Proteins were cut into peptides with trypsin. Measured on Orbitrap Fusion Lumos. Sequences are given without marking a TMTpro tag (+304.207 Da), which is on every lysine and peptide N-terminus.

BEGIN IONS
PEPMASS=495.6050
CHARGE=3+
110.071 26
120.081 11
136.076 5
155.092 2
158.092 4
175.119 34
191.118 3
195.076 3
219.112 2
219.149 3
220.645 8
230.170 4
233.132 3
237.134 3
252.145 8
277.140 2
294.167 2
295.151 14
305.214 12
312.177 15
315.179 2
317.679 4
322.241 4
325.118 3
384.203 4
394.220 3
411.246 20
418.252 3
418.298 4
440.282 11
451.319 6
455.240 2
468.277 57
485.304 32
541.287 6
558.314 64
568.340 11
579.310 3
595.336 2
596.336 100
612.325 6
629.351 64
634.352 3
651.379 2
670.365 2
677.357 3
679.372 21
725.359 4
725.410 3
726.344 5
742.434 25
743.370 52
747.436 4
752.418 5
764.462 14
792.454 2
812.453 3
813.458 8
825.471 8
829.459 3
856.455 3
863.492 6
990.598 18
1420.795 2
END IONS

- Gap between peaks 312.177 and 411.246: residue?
  The match is valine (V): gap 99.069, residue mass 99.068.

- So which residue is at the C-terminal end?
  R (arginine).

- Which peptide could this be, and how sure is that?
  1) YQM[Oxidation]LAFVHR - firm

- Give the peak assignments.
  m/z 175.12: y1
m/z 312.18: y2
m/z 411.25: y3
m/z 558.31: y4
m/z 629.35: y5
m/z 315.18: y5++
m/z 742.43: y6
m/z 468.28: b1
m/z 596.34: b2
m/z 743.37: b3
m/z 856.46: b4
m/z 158.09: y1-NH3
m/z 294.17: y2-H2O
m/z 295.15: y2-NH3
m/z 394.22: y3-NH3
m/z 541.29: y4-NH3
m/z 612.33: y5-NH3
m/z 725.41: y6-NH3
m/z 825.47: y7-CH4SO
m/z 579.31: b2-NH3
m/z 679.37: b3-CH4SO
m/z 725.36: b3-H2O
m/z 726.34: b3-NH3
m/z 792.45: b4-CH4SO
m/z 863.49: b5-CH4SO
m/z 440.28: a1
m/z 568.34: a2
m/z 191.12: AF-CO internal
m/z 219.11: AF internal
m/z 237.13: VH internal
m/z 384.20: FVH internal
m/z 455.24: AFVH internal
m/z 110.07: imm H
m/z 120.08: imm F
m/z 136.08: imm Y
m/z 305.21: intact tag

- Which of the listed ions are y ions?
  y1, y2, y3, y4, y5 and y6.